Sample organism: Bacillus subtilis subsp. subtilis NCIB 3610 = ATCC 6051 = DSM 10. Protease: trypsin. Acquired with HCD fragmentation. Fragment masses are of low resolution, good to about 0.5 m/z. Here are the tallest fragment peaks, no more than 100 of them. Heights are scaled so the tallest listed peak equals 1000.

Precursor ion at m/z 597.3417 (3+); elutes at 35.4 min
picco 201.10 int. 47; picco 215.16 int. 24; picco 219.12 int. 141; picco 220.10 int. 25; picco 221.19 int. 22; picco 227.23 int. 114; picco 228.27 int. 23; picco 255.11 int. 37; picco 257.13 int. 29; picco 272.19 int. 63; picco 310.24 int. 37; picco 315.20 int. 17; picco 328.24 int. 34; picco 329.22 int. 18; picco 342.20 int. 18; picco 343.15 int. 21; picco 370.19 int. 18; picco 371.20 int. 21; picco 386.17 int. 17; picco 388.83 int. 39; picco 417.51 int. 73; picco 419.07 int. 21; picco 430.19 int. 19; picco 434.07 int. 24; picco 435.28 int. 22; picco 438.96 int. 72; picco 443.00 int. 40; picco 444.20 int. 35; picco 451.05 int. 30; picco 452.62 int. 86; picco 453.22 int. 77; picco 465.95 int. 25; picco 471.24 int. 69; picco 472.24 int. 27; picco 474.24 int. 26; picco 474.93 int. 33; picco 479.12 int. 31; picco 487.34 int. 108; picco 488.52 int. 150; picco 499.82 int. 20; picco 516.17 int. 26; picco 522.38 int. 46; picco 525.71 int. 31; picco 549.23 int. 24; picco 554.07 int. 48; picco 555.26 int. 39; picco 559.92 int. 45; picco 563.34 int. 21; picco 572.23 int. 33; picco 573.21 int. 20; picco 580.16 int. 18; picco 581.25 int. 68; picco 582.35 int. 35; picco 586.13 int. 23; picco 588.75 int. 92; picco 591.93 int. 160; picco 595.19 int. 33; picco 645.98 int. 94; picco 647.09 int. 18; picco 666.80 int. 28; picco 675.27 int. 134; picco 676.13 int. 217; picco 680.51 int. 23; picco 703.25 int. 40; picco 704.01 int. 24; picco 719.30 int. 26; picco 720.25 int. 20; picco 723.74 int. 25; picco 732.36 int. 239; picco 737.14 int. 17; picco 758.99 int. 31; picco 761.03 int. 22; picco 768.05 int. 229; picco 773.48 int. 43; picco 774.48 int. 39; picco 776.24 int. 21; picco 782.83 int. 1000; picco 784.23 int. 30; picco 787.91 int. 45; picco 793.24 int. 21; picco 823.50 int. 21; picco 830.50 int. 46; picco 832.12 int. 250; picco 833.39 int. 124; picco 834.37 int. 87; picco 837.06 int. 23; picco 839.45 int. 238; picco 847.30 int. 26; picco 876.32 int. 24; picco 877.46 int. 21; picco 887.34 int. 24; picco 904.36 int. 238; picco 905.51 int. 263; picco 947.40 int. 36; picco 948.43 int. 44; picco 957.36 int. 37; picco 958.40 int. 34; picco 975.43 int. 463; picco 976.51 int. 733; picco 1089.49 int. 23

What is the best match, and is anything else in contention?
ILTIC(+57.02)SEHRVPIVPR
Estimated confidence: 99%

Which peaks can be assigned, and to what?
{"b2": 227.23, "y2": 272.19, "b3": 328.24, "y3": 371.20, "y8++": 487.34, "y12+++": 488.52, "y11++": 675.27, "y6": 680.51, "y12++": 732.36, "y13++": 782.83, "y14++": 839.45}

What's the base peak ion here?
The ion y13++ gives the peak at m/z 782.83; it corresponds to the last 13 residues (TICSEHRVPIVPR), charge 2+.

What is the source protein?
Glycolate oxidase subunit GlcD (glcD, P94535), residues 56 to 70.

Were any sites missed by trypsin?
missed=1; after R9.